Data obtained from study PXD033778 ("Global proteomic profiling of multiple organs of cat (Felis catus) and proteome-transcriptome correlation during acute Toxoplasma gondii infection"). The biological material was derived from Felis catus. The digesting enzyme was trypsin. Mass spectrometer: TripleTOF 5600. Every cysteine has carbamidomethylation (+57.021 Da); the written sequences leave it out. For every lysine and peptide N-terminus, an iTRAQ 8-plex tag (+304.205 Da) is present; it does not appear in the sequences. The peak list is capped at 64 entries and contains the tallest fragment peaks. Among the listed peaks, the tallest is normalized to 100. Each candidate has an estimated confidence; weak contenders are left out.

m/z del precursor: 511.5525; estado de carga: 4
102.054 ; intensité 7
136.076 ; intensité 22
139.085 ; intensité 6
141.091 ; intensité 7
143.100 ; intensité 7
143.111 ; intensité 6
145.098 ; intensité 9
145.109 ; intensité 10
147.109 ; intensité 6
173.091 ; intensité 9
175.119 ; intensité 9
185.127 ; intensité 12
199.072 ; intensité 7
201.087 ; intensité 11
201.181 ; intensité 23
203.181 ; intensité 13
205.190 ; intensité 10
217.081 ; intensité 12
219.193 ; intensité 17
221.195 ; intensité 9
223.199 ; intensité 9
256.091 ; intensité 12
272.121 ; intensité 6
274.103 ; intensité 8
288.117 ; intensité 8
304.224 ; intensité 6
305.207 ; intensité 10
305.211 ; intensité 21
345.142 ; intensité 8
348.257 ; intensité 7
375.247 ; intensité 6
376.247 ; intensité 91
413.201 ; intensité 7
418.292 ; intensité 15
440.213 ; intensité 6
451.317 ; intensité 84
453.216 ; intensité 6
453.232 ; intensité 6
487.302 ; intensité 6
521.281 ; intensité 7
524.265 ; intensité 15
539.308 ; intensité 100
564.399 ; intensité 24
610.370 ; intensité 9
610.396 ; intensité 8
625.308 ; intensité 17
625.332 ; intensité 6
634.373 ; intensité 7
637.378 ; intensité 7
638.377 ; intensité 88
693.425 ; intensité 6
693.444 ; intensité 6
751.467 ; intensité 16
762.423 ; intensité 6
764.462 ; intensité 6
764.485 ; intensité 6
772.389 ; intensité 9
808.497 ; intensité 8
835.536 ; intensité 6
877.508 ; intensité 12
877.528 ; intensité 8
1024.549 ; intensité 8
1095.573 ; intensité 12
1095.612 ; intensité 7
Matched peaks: imm. E 102.054 | imm. Y 136.076 | int EA-CO 173.091 | int AL 185.127 | int SE-H2O 199.072 | int EA 201.087 | int SE 217.081 | int GSE-H2O 256.091 | int GSE 274.103 | int SEA 288.117 | whole tag 305.211 | int GSEA 345.142 | a1 348.257 | b1 376.247 | y1 451.317 | b2 539.308 | y2 564.399 | a3 610.396 | b3 638.377 | y3 693.444 | b4 751.467 | y4 764.485 | b5 808.497 | b6-H2O 877.508 | b7 1024.549 | b8 1095.612
Ranked matches:
  AYVLGSEALAAELK - almost certain
Precursor mass error: -3.1 ppm
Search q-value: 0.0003
Source protein: Glycerol-3-phosphate phosphatase (PGP, A0ABI7WIH8)
Protein positions: 122-135
Protein's organism: Felis catus
Residues the ladder does not order: S6-E7, L9-A10